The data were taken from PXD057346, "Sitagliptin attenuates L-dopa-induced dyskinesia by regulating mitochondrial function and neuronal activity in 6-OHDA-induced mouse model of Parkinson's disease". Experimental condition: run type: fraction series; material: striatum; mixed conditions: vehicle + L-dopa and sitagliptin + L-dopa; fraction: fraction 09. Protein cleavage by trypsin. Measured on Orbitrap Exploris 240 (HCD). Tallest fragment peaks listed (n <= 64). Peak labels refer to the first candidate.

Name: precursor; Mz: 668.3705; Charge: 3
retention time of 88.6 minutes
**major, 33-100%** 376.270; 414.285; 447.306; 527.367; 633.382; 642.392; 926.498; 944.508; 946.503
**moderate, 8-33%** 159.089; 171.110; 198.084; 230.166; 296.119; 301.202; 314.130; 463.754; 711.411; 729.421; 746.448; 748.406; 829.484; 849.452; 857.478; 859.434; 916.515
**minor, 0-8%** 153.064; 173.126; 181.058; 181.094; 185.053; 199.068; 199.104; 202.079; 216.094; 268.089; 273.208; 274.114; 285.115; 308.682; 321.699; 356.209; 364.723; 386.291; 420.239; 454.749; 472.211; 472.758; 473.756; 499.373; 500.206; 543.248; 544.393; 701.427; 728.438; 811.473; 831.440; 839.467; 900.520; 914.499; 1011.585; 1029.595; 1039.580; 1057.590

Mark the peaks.
376.270 y_1+; 447.306 y_2+; 633.382 y_3+; 748.406 y_4+; 849.452 y_5+; 946.503 y_6+; 473.756 y_6++; 301.202 b_1+; 414.285 b_2+; 527.367 b_3+; 642.392 b_4+; 729.421 b_5+; 857.478 b_6+; 944.508 b_7+; 1057.590 b_8+; 308.682 y_3-NH3++; 831.440 y_5-H2O+; 711.411 b_5-H2O+; 839.467 b_6-H2O+; 926.498 b_7-H2O+; 1039.580 b_8-H2O+; 273.208 a_1+; 386.291 a_2+; 499.373 a_3+; 701.427 a_5+; 829.484 a_6+; 916.515 a_7+; 1029.595 a_8+; 171.110 int. PT-CO; 181.094 int. PT-H2O; 198.084 int. SQ-H2O; 199.104 int. PT; 216.094 int. SQ; 296.119 int. PTD-H2O; 314.130 int. PTD; 500.206 int. PTDW; 159.089 immonium W; 230.166 whole tag

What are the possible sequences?
[TMT6plex]-ALLDSQSIPTDWAK[TMT6plex]
Confidence in the match: secure, 99%

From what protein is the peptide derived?
Choline O-acetyltransferase (Chat, Q03059), residues 140 to 153.

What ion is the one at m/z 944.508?
m/z 944.508 is identified as b_7+, representing the first 7 residues (ALLDSQS), charge 1+.

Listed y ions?
y1, y2, y3, y4, y5 and y6.